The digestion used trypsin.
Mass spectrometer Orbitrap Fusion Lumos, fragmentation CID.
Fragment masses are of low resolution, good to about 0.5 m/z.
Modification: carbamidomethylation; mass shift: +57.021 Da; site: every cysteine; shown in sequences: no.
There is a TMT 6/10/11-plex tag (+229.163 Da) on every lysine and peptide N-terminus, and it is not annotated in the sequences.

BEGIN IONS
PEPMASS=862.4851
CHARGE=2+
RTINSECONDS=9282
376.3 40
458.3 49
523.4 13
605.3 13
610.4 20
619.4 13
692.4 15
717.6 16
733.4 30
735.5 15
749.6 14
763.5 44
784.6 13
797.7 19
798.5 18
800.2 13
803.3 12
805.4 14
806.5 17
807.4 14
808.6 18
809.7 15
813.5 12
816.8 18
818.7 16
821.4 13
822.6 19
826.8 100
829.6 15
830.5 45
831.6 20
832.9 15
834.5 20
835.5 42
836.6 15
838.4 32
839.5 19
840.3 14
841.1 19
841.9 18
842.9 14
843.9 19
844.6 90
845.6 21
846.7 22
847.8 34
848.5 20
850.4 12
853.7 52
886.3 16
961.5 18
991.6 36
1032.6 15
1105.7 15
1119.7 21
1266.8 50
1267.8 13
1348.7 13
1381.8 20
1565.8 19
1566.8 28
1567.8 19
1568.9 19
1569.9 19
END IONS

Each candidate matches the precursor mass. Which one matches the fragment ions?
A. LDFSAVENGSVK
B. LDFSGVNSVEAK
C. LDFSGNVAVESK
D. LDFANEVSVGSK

A
b and y ions with a match: 15 for A, 11 for B, 10 for C and 10 for D.

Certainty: confident
Explained peaks: 376.3 y1+, 619.4 y4+, 733.4 y5+, 961.5 y7+, 1032.6 y8+, 1119.7 y9+, 1266.8 y10+, 1381.8 y11+, 458.3 b2+, 605.3 b3+, 692.4 b4+, 763.5 b5+, 991.6 b7+, 1105.7 b8+, 1348.7 b11+, 844.6 b6-H2O+, 735.5 a5+, 834.5 a6+, 853.7 prec-H2O++, 845.6 b6-H2O+ M+1, 1267.8 y10+ M+1